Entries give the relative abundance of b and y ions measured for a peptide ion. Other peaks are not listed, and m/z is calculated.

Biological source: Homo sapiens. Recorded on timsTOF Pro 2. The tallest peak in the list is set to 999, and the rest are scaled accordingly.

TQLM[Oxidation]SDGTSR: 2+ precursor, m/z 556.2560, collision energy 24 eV
(343.198,999) "b3" | (490.233,775) "b4" |
(535.247,648) "y5" | (622.279,487) "y6" |
(769.315,556) "y7" | (882.399,755) "y8"

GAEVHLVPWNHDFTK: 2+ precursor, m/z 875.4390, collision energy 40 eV
(258.108,207) "b3" | (494.236,360) "b5" |
(510.256,325) "y4" | (607.320,352) "b6" |
(647.315,241) "y5" | (706.388,999) "b7" |
(803.441,222) "b8" | (1044.490,570) "y8" |
(1103.563,379) "b10" | (1143.558,195) "y9" |
(1256.642,444) "y10" | (1355.649,214) "b12" |
(1393.701,280) "y11"

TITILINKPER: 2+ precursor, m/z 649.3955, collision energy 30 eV
(316.187,552) "b3" | (401.214,440) "y3" |
(429.271,608) "b4" | (529.309,375) "y4" |
(542.355,128) "b5" | (643.352,388) "y5" |
(756.436,999) "y6" | (869.520,500) "y7" |
(897.577,414) "b8" | (982.604,536) "y8" |
(1083.652,345) "y9" | (1123.672,335) "b10"

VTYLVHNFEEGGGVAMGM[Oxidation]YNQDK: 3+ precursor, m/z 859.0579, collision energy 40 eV
(552.280,999) "b9++" | (673.822,687) "b12++" |
(702.333,506) "b13++" | (751.867,527) "b14++" |
(871.361,451) "y7" | (1002.402,361) "y8" |
(1073.439,493) "y9" | (1103.552,451) "b9" |
(1106.494,583) "y20++" | (1172.507,146) "y10" |
(1403.659,132) "b13"

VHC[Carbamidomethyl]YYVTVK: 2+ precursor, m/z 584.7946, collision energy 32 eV
(237.135,790) "b2" | (246.181,509) "y2" |
(347.229,424) "y3" | (397.165,999) "b3" |
(446.297,718) "y4" | (560.229,542) "b4" |
(609.361,470) "y5" | (723.292,640) "b5" |
(772.424,568) "y6" | (822.360,594) "b6" |
(923.408,438) "b7" | (932.455,679) "y7" |
(1069.514,137) "y8"

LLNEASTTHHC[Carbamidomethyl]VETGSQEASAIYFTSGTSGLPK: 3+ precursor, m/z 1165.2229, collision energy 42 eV
(602.351,376) "y6" | (847.452,400) "y9" |
(933.426,855) "b17++" | (997.947,999) "b18++" |
(1033.466,72) "b19++" | (1076.982,879) "b20++" |
(1112.500,464) "b21++" | (1157.584,368) "y11" |
(1270.668,576) "y12" | (1428.737,687) "y14" |
(1477.185,328) "y28++" | (1625.751,288) "b31++"